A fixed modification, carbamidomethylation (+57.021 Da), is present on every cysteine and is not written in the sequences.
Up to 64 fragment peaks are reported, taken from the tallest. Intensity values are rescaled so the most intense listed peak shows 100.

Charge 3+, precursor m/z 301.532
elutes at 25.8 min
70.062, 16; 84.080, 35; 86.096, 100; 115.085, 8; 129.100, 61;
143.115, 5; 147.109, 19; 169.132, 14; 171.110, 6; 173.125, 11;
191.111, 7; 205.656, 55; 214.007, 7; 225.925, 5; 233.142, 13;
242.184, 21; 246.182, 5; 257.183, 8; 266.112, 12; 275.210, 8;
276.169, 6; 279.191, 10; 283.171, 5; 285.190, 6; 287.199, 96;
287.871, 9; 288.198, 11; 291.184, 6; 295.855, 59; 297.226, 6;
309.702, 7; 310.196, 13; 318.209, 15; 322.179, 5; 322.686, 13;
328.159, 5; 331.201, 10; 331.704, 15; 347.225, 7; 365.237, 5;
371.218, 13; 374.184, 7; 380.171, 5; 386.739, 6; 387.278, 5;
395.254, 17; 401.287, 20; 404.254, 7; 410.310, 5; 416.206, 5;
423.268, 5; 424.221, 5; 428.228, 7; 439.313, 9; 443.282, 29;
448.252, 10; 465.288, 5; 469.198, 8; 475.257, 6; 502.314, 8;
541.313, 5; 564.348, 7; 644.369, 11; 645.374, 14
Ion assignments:
- Imm-P, 70.062
- Imm-K-NH3, 84.080
- Imm-L/I, 86.096
- y1-H2O, 129.100
- y1, 147.109
- y3^2+, 233.142
- b2, 242.184
- precursor-NH3^3+, 295.855
- y2, 318.209
- y5-NH3^2+, 322.686
- y5^2+, 331.201
- y6-NH3^2+, 386.739
- y6^2+, 395.254
- y3-NH3, 448.252
- y3, 465.288
- y4, 564.348
- y5-NH3, 644.369
ID: LKPVFK(+43.01)K
ID confidence: 90%
Other possibilities: none found
Mods: carbamylation on K6
Theoretical neutral mass: 901.5749 Da
Cleavages seen: 6 of 6

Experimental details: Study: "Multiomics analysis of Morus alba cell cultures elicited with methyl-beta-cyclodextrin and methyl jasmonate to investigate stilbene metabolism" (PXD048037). Sample origin: Morus alba. Lyophilized cells washed, phenol protein extraction, methanol/ammonium acetate precipitation, trypsin digestion, C18 cleanup; Agilent 1290 UHPLC with AdvanceBio Peptide mapping column, 3-40% ACN gradient, 6550 iFunnel Q-TOF, Auto MS/MS top 20, label-free. Sample conditions: material: suspension culture cells; extract: total protein, phenol extraction, tryptic digest. Protease for the digest: trypsin. Tandem mass spectra were obtained on 6550 iFunnel Q-TOF LC/MS by means of CID fragmentation.